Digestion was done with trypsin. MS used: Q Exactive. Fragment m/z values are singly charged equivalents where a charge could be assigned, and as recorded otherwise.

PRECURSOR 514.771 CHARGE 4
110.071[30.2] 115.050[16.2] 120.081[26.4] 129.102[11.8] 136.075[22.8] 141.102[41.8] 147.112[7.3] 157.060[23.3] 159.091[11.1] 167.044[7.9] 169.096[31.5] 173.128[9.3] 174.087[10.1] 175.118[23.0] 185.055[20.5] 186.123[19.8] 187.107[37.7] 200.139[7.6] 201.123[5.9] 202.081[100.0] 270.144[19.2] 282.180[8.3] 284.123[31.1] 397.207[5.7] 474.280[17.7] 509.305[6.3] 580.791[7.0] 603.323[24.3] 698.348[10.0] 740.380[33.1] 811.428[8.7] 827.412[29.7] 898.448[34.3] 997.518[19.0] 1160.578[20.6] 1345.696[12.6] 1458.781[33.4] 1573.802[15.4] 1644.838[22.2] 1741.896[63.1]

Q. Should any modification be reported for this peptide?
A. Yes, namely carbamidomethylation on K8.

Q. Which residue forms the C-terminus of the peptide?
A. Arginine (R)

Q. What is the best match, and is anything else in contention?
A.
1) SNIPADLK[+57.0215]YVASHEWLR [85%]

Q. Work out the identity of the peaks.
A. 110.071 -> imm(H); 136.075 -> imm(Y); 141.102 -> PA-CO internal; 159.091 -> imm(W); 169.096 -> PA internal; 174.087 -> a2; 175.118 -> y1; 185.055 -> b2-NH3; 202.081 -> b2; 282.180 -> IPA internal; 284.123 -> PAD internal; 397.207 -> IPAD internal; 474.280 -> y3; 580.791 -> y9++; 603.323 -> y4; 740.380 -> y5; 827.412 -> y6; 898.448 -> y7; 997.518 -> y8; 1160.578 -> y9; 1345.696 -> y10; 1458.781 -> y11; 1573.802 -> y12; 1644.838 -> y13; 1741.896 -> y14